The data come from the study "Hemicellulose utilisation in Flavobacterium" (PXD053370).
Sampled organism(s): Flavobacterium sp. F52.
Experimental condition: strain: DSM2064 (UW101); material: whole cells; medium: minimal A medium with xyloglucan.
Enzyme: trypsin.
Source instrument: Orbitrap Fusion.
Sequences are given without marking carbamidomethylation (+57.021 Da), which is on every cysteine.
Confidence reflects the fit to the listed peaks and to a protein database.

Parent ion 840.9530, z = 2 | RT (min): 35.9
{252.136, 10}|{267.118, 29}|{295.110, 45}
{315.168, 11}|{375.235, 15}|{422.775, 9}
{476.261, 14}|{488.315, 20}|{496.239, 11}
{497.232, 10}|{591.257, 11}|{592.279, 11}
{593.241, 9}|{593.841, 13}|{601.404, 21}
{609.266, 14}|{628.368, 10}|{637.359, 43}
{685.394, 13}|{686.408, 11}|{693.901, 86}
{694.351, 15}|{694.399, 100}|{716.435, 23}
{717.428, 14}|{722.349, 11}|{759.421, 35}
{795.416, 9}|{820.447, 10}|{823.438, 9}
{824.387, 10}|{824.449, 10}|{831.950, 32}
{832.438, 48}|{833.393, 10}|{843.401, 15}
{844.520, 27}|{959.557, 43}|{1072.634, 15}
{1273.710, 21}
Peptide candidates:
#1 YMISNLDKDIITVR (firm, 99%)
Molecular formula: C74H125N19O23S | Precursor error: -0.1 ppm | Bonds covered: 11 of 13 | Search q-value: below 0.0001 | Measured neutral mass: 1679.891 Da
Peak annotations:
375.235: y3
488.315: y4
601.404: y5
716.435: y6
844.520: y7
959.557: y8
1072.634: y9
593.841: y10²⁺
1273.710: y11
637.359: y11²⁺
693.901: y12²⁺
759.421: y13²⁺
295.110: b2
609.266: b5
722.349: b6
685.394: y12-NH3²⁺
591.257: b5-H2O
267.118: a2
831.950: parent-H2O²⁺
832.438: parent-NH3²⁺
315.168: int. ISN
694.399: y12²⁺ isotope